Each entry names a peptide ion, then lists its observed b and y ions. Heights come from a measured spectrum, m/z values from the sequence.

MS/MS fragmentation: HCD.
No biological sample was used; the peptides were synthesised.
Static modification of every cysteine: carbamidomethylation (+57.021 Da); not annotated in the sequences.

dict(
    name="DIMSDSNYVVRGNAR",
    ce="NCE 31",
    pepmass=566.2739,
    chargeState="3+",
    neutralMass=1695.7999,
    data={
    175.119: (0.03, "y(1)"),
    229.118: (0.22, "b(2)"),
    246.156: (0.01, "y(2)"),
    336.699: (0.01, "y(6)(2+)"),
    360.159: (0.02, "b(3)"),
    386.233: (0.01, "y(7)(2+)"),
    417.220: (0.02, "y(4)"),
    447.191: (0.01, "b(4)"),
    467.764: (0.02, "y(8)(2+)"),
    524.786: (0.02, "y(9)(2+)"),
    568.302: (0.30, "y(10)(2+)"),
    625.815: (0.20, "y(11)(2+)"),
    669.331: (0.77, "y(12)(2+)"),
    672.390: (0.01, "y(6)"),
    726.333: (0.06, "b(13)(2+)"),
    734.852: (1.00, "y(13)(2+)"),
    791.394: (0.01, "y(14)(2+)")
}
)

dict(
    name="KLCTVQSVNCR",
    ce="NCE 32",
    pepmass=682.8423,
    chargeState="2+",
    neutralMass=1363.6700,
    data={
    175.119: (0.56, "y(1)"),
    449.193: (0.17, "y(3)"),
    548.261: (0.22, "y(4)"),
    602.333: (0.16, "b(5)"),
    635.293: (0.46, "y(5)"),
    763.352: (0.74, "y(6)"),
    862.420: (0.37, "y(7)"),
    963.468: (0.28, "y(8)"),
    1123.498: (1.00, "y(9)"),
    1236.582: (0.35, "y(10)")
}
)

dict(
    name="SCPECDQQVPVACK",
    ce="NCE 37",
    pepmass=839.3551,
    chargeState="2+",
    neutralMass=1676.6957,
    data={
    147.113: (0.11, "y(1)"),
    248.070: (0.17, "b(2)"),
    307.143: (0.41, "y(2)"),
    378.181: (0.45, "y(3)"),
    474.165: (0.02, "b(4)"),
    477.249: (0.05, "y(4)"),
    574.302: (1.00, "y(5)"),
    673.370: (0.14, "y(6)"),
    715.824: (0.02, "y(12)(2+)"),
    801.429: (0.02, "y(7)"),
    929.487: (0.03, "y(8)"),
    1044.514: (0.04, "y(9)"),
    1204.545: (0.05, "y(10)"),
    1333.588: (0.02, "y(11)"),
    1430.640: (0.03, "y(12)")
}
)

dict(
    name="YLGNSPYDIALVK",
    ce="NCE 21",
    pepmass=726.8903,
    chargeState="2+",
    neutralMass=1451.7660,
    data={
    147.113: (0.14, "y(1)"),
    246.181: (0.12, "y(2)"),
    277.155: (0.76, "b(2)"),
    334.176: (0.15, "b(3)"),
    359.265: (0.08, "y(3)"),
    430.302: (0.12, "y(4)"),
    448.219: (0.23, "b(4)"),
    459.768: (0.05, "y(8)(2+)"),
    503.284: (0.05, "y(9)(2+)"),
    535.251: (0.30, "b(5)"),
    543.386: (0.08, "y(5)"),
    560.306: (0.01, "y(10)(2+)"),
    588.817: (0.08, "y(11)(2+)"),
    632.304: (0.01, "b(6)"),
    645.359: (0.21, "y(12)(2+)"),
    658.413: (0.04, "y(6)"),
    795.367: (0.01, "b(7)"),
    821.477: (0.03, "y(7)"),
    910.394: (0.04, "b(8)"),
    918.529: (0.89, "y(8)"),
    1005.562: (0.36, "y(9)"),
    1023.478: (0.02, "b(9)"),
    1094.515: (0.03, "b(10)"),
    1119.604: (0.13, "y(10)"),
    1176.626: (1.00, "y(11)"),
    1207.599: (0.05, "b(11)"),
    1306.668: (0.05, "b(12)")
}
)

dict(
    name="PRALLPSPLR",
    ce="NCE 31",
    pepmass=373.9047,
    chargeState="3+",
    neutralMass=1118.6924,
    data={
    163.103: (0.03, "b(3)(2+)"),
    175.119: (0.25, "y(1)"),
    193.132: (0.07, "y(3)(2+)"),
    219.645: (0.06, "b(4)(2+)"),
    254.161: (0.11, "b(2)"),
    276.187: (0.01, "b(5)(2+)"),
    285.174: (0.15, "y(5)(2+)"),
    288.203: (0.07, "y(2)"),
    324.713: (0.04, "b(6)(2+)"),
    325.198: (0.21, "b(3)"),
    368.229: (0.13, "b(7)(2+)"),
    385.256: (0.68, "y(3)"),
    438.282: (1.00, "b(4)"),
    472.288: (0.44, "y(4)"),
    473.298: (0.09, "b(9)(2+)"),
    551.366: (0.60, "b(5)"),
    569.341: (0.76, "y(5)"),
    682.425: (0.01, "y(6)")
}
)

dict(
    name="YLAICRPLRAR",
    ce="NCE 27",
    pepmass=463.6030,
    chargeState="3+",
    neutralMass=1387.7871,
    data={
    175.119: (0.02, "y(1)"),
    246.156: (0.01, "y(2)"),
    277.155: (0.11, "b(2)"),
    306.701: (0.01, "y(5)(2+)"),
    348.192: (0.02, "b(3)"),
    384.751: (0.01, "y(6)(2+)"),
    464.767: (0.06, "y(7)(2+)"),
    521.309: (0.11, "y(8)(2+)"),
    556.827: (1.00, "y(9)(2+)"),
    572.326: (0.01, "b(9)(2+)"),
    612.394: (0.01, "y(5)"),
    613.369: (0.31, "y(10)(2+)")
}
)

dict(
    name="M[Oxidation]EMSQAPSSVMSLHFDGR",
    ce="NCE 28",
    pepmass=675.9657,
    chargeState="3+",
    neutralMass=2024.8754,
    data={
    175.119: (0.18, "y(1)"),
    232.140: (0.29, "y(2)"),
    277.085: (0.51, "b(2)"),
    408.126: (0.37, "b(3)"),
    494.236: (0.19, "y(4)"),
    495.158: (0.03, "b(4)"),
    574.779: (0.05, "y(10)(2+)"),
    631.295: (0.27, "y(5)"),
    666.822: (1.00, "y(12)(2+)"),
    694.253: (0.11, "b(6)"),
    702.340: (0.60, "y(13)(2+)"),
    744.379: (0.08, "y(6)"),
    766.370: (0.04, "y(14)(2+)"),
    809.886: (0.34, "y(15)(2+)"),
    831.411: (0.28, "y(7)"),
    875.406: (0.21, "y(16)(2+)"),
    962.451: (0.29, "y(8)"),
    1061.520: (0.05, "y(9)"),
    1148.552: (0.04, "y(10)"),
    1235.584: (0.06, "y(11)"),
    1332.636: (0.21, "y(12)")
}
)

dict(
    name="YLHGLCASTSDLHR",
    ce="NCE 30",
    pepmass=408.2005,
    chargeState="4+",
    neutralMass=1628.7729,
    data={
    156.593: (0.08, "y(2)(2+)"),
    175.119: (0.44, "y(1)"),
    207.610: (0.01, "b(3)(2+)"),
    213.135: (0.22, "y(3)(2+)"),
    243.461: (0.01, "y(6)(3+)"),
    270.648: (0.06, "y(4)(2+)"),
    277.155: (0.07, "b(2)"),
    292.663: (0.03, "b(5)(2+)"),
    312.178: (0.46, "y(2)"),
    314.164: (0.24, "y(5)(2+)"),
    349.494: (0.01, "y(9)(3+)"),
    364.688: (0.33, "y(6)(2+)"),
    372.679: (0.06, "b(6)(2+)"),
    408.204: (0.31, "y(7)(2+)"),
    414.214: (0.17, "b(3)"),
    425.262: (0.51, "y(3)"),
    443.723: (0.09, "y(8)(2+)"),
    451.713: (0.01, "b(8)(2+)"),
    471.235: (0.28, "b(4)"),
    523.738: (0.03, "y(9)(2+)"),
    540.289: (0.49, "y(4)"),
    584.319: (0.28, "b(5)"),
    627.321: (1.00, "y(5)"),
    728.369: (0.31, "y(6)"),
    744.350: (0.09, "b(6)"),
    815.387: (0.26, "b(7)"),
    815.401: (0.26, "y(7)"),
    886.438: (0.05, "y(8)")
}
)

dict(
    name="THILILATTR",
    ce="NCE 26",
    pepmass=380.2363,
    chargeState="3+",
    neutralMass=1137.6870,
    data={
    175.119: (0.15, "y(1)"),
    239.114: (0.30, "b(2)"),
    276.167: (0.12, "y(2)"),
    352.198: (0.65, "b(3)"),
    377.214: (0.57, "y(3)"),
    448.251: (1.00, "y(4)"),
    465.282: (0.84, "b(4)"),
    561.336: (0.32, "y(5)"),
    578.366: (0.53, "b(5)"),
    691.450: (0.09, "b(6)")
}
)

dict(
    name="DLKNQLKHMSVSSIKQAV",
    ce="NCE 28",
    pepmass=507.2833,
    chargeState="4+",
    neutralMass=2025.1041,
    data={
    118.086: (1.00, "y(1)"),
    189.123: (0.37, "y(2)"),
    229.118: (0.81, "b(2)"),
    300.161: (0.22, "b(5)(2+)"),
    317.182: (0.08, "y(3)"),
    323.200: (0.11, "y(6)(2+)"),
    370.203: (0.07, "b(9)(3+)"),
    399.213: (0.30, "b(10)(3+)"),
    445.277: (0.30, "y(4)"),
    461.247: (0.23, "b(12)(3+)"),
    489.280: (0.20, "b(8)(2+)"),
    490.257: (0.09, "b(13)(3+)"),
    554.800: (0.17, "b(9)(2+)"),
    558.361: (0.12, "y(5)"),
    598.316: (0.54, "b(10)(2+)"),
    599.315: (0.16, "b(5)"),
    613.337: (0.11, "b(16)(3+)"),
    637.016: (0.29, "b(17)(3+)"),
    637.700: (0.22, "y(17)(3+)"),
    645.393: (0.39, "y(6)"),
    647.850: (0.35, "b(11)(2+)"),
    691.366: (0.10, "b(12)(2+)"),
    714.406: (0.19, "y(13)(2+)"),
    732.425: (0.38, "y(7)"),
    734.882: (0.13, "b(13)(2+)"),
    791.424: (0.15, "b(14)(2+)")
}
)

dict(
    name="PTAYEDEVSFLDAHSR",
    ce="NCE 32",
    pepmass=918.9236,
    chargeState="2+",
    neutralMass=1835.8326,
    data={
    175.119: (0.12, "y(1)"),
    199.108: (0.29, "b(2)"),
    262.151: (0.09, "y(2)"),
    270.145: (0.37, "b(3)"),
    399.210: (0.14, "y(3)"),
    433.208: (0.12, "b(4)"),
    470.247: (0.74, "y(4)"),
    562.251: (0.13, "b(5)"),
    585.274: (0.24, "y(5)"),
    677.278: (0.17, "b(6)"),
    698.358: (0.25, "y(6)"),
    806.320: (0.10, "b(7)"),
    845.426: (0.30, "y(7)"),
    932.458: (1.00, "y(8)"),
    1031.527: (0.57, "y(9)"),
    1160.569: (0.47, "y(10)"),
    1275.596: (0.64, "y(11)"),
    1404.639: (0.56, "y(12)"),
    1567.702: (0.37, "y(13)"),
    1638.740: (0.26, "y(14)"),
    1739.787: (0.10, "y(15)")
}
)